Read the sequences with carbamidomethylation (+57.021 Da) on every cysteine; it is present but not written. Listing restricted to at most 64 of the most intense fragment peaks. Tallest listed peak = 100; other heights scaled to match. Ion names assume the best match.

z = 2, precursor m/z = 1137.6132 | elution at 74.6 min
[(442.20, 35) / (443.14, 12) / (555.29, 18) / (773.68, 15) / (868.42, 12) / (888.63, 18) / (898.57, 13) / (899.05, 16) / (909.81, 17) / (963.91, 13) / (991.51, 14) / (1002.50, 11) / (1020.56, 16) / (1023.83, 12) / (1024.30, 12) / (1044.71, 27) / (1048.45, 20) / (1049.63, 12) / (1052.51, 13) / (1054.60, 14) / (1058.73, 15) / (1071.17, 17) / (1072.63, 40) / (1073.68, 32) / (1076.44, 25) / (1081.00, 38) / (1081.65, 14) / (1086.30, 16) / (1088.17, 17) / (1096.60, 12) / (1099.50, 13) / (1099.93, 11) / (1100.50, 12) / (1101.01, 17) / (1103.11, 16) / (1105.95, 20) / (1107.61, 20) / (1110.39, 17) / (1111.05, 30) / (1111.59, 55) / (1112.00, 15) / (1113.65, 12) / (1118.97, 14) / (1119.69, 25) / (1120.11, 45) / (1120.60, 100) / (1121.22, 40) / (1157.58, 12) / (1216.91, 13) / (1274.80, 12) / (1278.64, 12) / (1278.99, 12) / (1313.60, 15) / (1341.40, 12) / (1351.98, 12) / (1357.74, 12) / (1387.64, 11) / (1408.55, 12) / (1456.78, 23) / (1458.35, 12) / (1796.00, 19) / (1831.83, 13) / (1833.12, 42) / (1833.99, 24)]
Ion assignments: none
Best match: unidentified

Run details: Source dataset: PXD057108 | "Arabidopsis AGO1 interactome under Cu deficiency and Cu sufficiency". The sample was prepared from Arabidopsis thaliana. Seedlings grown 12 days on Cu-sufficient or Cu-deficient plates; TST-AGO1 complexes purified on Strep-Tactin XT; short SDS-PAGE, in-gel trypsin digestion, C18 desalting; nanoLC C18 60 min gradient, Orbitrap Fusion positive DDA Top50 with CID ion-trap MS/MS. Recorded for this sample: strain: Col-0; material: seedlings; time: 12 days growth; extract: Strep-Tactin affinity purification of TST-AGO1 complexes. Cleaved with trypsin. These are CID spectra acquired on Orbitrap Fusion. Fragments were measured at unit resolution, so match them within 0.5 m/z.